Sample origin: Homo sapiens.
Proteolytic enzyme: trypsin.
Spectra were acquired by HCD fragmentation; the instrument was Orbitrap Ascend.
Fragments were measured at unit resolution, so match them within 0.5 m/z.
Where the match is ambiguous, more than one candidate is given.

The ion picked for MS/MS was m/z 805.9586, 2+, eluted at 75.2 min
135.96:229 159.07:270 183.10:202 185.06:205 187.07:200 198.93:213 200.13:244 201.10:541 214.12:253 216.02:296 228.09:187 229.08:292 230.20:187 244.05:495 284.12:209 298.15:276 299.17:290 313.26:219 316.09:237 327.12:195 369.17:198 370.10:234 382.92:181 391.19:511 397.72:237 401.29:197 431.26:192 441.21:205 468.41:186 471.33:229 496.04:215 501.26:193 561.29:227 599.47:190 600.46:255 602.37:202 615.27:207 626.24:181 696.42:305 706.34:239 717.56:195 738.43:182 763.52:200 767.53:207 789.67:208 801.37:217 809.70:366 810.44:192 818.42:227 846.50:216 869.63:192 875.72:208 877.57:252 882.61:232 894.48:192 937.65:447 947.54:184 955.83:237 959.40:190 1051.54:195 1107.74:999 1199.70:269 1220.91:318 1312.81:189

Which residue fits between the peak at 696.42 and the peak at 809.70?
A residue mass of 113.08, that of leucine or isoleucine (L/I), matches the observed gap of 113.28.

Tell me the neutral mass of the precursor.
The m/z less the proton mass (1.00728), all multiplied by 2, is 1609.903 Da.

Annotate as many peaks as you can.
{"y1": 185.06, "a2": 216.02, "b2": 244.05, "y3": 369.17, "b3": 391.19, "y4": 468.41, "b5": 561.29, "y6": 696.42, "y7": 809.70, "y8": 937.65, "y10": 1107.74, "y11": 1220.91}

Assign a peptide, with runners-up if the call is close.
NEFIGLQLLDVLAR(+10)
Conf.: 0.99

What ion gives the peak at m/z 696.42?
The ion observed at m/z 696.42 is y6. It represents the last 6 residues (LDVLAR), charge 1+.

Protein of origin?
Inverted formin-2 (INF2, Q27J81), residues 219 to 232.

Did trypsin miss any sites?
Zero missed sites.